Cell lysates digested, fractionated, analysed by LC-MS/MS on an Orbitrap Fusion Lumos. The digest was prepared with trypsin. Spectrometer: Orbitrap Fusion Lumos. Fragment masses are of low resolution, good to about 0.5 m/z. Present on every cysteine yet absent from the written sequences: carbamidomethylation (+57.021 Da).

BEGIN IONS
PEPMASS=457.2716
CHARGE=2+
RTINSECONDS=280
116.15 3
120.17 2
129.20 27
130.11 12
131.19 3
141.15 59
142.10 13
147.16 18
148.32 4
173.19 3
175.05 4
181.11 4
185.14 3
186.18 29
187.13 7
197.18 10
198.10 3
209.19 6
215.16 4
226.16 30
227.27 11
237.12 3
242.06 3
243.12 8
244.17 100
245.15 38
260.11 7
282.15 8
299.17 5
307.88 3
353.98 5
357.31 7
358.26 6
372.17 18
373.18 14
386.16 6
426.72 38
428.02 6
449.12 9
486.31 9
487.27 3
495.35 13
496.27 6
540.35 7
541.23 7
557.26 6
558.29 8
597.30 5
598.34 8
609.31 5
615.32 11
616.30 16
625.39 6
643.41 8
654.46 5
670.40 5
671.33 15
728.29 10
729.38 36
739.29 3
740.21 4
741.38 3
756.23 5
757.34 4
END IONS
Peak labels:
147.16,y1 +K
244.17,y2 +P
357.31,y3 +I
671.33,y6 +SNL
243.12,b2 +EL
557.26,b5 +SNL
670.40,b6 +I
129.20,y1-H2O
226.16,y2-H2O
654.46,y6-NH3
540.35,b5-NH3
215.16,a2
Likeliest peptide: ELSNLIPK (prob. 0.35); alternatively NELLSPLK (prob. 0.15); alternatively DGALSLLPK (prob. 0.05); alternatively ELAKDLPK (prob. 0.05)